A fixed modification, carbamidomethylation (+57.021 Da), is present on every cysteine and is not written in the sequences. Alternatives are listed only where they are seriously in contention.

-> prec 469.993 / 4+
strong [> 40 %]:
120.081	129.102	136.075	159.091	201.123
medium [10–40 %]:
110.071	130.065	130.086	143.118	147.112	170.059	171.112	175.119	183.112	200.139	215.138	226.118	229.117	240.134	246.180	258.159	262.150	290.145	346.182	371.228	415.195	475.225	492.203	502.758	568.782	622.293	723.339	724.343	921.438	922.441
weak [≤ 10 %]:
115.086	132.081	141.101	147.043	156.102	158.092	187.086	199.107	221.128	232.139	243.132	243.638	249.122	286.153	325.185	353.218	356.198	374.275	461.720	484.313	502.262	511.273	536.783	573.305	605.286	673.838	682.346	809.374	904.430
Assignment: DLWVNIDQM(+15.99)EKDKVK
How sure: secure
Alternative assignments: none in contention
Monoisotopic mass: 1875.9400 Da
Intensity explained: 34%
Measured neutral mass: 1875.943 Da
Stretches of unproven order: D1-L2, N5-I6, Q8-D12
Peak assignments: 129.102 = y1-H2O; 201.123 = a2; 159.091 = Imm-W; 147.112 = y1; 130.086 = y1-NH3; 568.782 = y9^2+; 415.195 = b3; 229.117 = b2; 246.180 = y2; 502.758 = y8-NH3^2+; 536.783 = y9-CH4SO^2+; 682.346 = y11^2+; 511.273 = y8^2+; 673.838 = y11-NH3^2+; 502.262 = y8-H2O^2+; 374.275 = y3

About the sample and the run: Taxonomy: Homo sapiens. Sample conditions: material: urine; clinical group: healthy; extract: protein fraction (ultrafiltration retentate, digested); fraction: fraction 6; method: LC-MS/MS, Q Exactive. Fragmentation was carried out by HCD.